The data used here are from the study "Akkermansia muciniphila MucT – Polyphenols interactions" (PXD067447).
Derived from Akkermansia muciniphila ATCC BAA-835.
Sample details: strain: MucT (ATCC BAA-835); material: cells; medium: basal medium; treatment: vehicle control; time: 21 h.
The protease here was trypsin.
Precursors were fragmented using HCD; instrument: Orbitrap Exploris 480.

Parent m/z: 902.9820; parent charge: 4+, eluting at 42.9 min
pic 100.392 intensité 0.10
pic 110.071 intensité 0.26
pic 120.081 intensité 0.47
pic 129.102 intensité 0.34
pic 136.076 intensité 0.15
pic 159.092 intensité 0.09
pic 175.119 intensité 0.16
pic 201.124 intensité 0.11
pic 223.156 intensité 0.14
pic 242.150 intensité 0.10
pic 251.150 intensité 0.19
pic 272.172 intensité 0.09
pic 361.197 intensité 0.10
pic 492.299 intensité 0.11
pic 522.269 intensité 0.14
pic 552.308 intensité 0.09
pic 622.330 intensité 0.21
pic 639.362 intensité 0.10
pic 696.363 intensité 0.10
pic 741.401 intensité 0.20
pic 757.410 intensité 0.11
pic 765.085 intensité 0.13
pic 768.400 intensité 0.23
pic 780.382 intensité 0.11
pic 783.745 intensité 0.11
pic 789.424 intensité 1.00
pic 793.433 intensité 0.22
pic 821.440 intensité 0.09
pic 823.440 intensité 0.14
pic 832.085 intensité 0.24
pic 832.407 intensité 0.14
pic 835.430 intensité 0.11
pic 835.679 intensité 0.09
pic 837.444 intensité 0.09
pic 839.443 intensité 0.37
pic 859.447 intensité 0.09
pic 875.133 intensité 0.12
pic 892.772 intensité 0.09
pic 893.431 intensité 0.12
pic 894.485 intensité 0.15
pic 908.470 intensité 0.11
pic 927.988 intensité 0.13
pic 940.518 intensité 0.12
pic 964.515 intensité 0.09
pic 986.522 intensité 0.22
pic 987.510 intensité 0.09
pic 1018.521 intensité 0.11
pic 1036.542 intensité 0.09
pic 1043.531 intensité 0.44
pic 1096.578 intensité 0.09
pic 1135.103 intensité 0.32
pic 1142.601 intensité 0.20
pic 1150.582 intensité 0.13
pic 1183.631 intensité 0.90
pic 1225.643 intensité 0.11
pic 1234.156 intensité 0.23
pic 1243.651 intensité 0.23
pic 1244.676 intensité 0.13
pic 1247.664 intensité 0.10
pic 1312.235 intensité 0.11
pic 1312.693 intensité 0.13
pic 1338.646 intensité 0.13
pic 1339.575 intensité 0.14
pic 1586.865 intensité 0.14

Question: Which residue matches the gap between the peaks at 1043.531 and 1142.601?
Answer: The residue mass of valine (V) is 99.068, which matches the gap of 99.070.

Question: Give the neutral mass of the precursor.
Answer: From (m/z − 1.00728) × 4 we get 3607.899 Da.

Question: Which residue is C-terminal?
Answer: Arginine (R).

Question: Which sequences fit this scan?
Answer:
1. HIQLFEAFGVTPPVFAHMPLILNQDGSKMSKR, high, 99%

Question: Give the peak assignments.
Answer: {"110.07": "immonium H", "120.08": "immonium F", "175.12": "y1", "201.12": "int. VT", "223.16": "a2", "242.15": "int. IQ", "251.15": "b2", "361.20": "b3-H2O", "492.30": "b4", "522.27": "b9(2+)", "622.33": "b11(2+)", "639.36": "b5", "768.40": "b6", "789.42": "y21(3+)", "793.43": "y7", "821.44": "b7-H2O", "839.44": "b7", "875.13": "y24(3+)", "908.47": "y8", "927.99": "y16(2+)", "987.51": "b27(3+)", "1018.52": "y9-H2O", "1043.53": "b9", "1135.10": "y20(2+)", "1142.60": "b10", "1183.63": "y21(2+)", "1225.64": "b11-H2O", "1234.16": "y22(2+)", "1243.65": "b11", "1586.87": "y14"}

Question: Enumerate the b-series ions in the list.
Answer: b2, b4, b5, b6, b7, b9, b10, b11 and b27.

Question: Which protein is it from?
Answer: Glutamate--tRNA ligase (gltX, B2UN91), residues 184 to 215.